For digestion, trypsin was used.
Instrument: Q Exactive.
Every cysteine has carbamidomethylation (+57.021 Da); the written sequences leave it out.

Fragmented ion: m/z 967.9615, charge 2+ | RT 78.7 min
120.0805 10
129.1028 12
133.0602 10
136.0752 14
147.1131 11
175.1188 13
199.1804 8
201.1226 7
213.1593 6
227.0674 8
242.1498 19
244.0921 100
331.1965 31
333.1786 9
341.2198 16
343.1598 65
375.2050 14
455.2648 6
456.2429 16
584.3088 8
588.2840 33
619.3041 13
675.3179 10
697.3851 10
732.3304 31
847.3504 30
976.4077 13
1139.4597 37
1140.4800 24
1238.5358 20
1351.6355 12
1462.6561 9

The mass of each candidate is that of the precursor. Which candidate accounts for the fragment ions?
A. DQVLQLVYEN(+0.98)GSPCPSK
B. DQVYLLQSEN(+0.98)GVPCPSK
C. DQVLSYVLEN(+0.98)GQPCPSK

A

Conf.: 0.99
Annotated peaks:
| m/z | ion |
|---|---|
| 129.10 | y1-H2O |
| 136.08 | imm. Y |
| 147.11 | y1 |
| 213.16 | internal VL |
| 227.07 | b2-NH3 |
| 242.15 | internal LQ |
| 244.09 | b2 |
| 331.20 | y3 |
| 341.22 | internal QVL |
| 343.16 | b3 |
| 456.24 | b4 |
| 584.31 | b5 |
| 588.28 | y5 |
| 675.32 | y6 |
| 697.39 | b6 |
| 732.33 | y7 |
| 847.35 | y8 |
| 976.41 | y9 |
| 1139.46 | y10 |
| 1238.54 | y11 |
| 1351.64 | y12 |
| 1462.66 | y13-NH3 |